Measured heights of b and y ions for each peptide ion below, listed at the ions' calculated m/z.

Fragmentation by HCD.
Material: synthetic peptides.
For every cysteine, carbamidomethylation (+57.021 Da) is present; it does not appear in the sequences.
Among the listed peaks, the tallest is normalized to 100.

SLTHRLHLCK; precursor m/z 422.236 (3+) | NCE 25
147.113	3	y1
201.123	11	b2
279.147	1	y4^2+
298.169	1	b5^2+
302.171	1	b3
307.143	5	y2
335.689	1	y5^2+
354.711	1	b6^2+
413.739	5	y6^2+
420.228	4	y3
423.241	3	b7^2+
439.230	1	b4
479.783	2	b8^2+
482.269	20	y7^2+
532.793	100	y8^2+
557.286	2	y4
559.798	3	b9^2+
589.335	4	y9^2+
595.331	1	b5
670.370	1	y5
708.415	1	b6
826.472	1	y6
845.474	1	b7
958.558	1	b8
963.531	1	y7

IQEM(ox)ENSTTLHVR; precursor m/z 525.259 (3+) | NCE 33
175.119	50	y1
206.127	11	y3^2+
242.150	65	b2
262.669	8	y4^2+
274.187	40	y2
313.193	11	y5^2+
363.716	9	y6^2+
371.193	12	b3
407.233	13	y7^2+
411.246	100	y3
464.254	13	y8^2+
524.330	56	y4
528.775	17	y9^2+
602.293	29	y10^2+
625.378	80	y5
666.814	32	y11^2+
726.426	44	y6
730.844	13	y12^2+
813.458	45	y7
927.501	25	y8
1056.543	29	y9

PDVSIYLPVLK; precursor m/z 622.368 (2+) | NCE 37
147.113	11	y1
213.087	100	b2
260.197	27	y2
312.155	22	b3
359.265	3	y3
399.187	11	b4
456.318	86	y4
512.271	1	b5
569.402	13	y5
675.335	5	b6
732.465	15	y6
788.419	3	b7
845.549	6	y7
932.582	18	y8
1031.650	6	y9
1146.677	5	y10